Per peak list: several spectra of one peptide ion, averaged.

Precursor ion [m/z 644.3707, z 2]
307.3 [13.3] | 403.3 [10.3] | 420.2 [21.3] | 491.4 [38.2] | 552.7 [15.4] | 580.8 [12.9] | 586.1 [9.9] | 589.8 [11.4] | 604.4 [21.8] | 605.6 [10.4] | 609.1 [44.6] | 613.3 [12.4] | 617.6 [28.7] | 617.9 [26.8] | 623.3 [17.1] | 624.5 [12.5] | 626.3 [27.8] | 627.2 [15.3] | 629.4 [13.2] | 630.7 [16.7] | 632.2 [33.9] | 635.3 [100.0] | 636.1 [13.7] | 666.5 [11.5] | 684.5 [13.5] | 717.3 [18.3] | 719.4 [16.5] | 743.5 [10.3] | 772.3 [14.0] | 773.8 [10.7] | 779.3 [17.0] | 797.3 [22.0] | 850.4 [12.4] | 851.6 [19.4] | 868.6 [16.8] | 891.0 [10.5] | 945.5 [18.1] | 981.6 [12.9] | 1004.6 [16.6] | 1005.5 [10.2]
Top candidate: AASIDLIIALC(cam)K
Estimated confidence: near certain
Modified residues: carbamidomethylation on C11
Molecular formula: C57H102N14O17S
Calculated mass: 1286.7268 Da
Matched intensity: 47%
Cleavages seen: 7 of 11
Protein's organism: Schizosaccharomyces pombe
Residues whose order the peaks leave open: A2-I4, D5-L6, C11-K12
Peak identities:
m/z 307.3: y2
m/z 420.2: y3
m/z 491.4: y4
m/z 604.4: y5
m/z 717.3: y6
m/z 945.5: y8
m/z 609.1: y11(2+)
m/z 684.5: b7
m/z 868.6: b9
m/z 981.6: b10
m/z 403.3: y3-17
m/z 666.5: b7-18
m/z 850.4: b9-18
m/z 635.3: p-18(2+)
m/z 605.6: y5 iso1

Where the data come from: This one is from Schizosaccharomyces pombe. Fragmented by CID. Expect fragment mass errors of up to 0.5 m/z.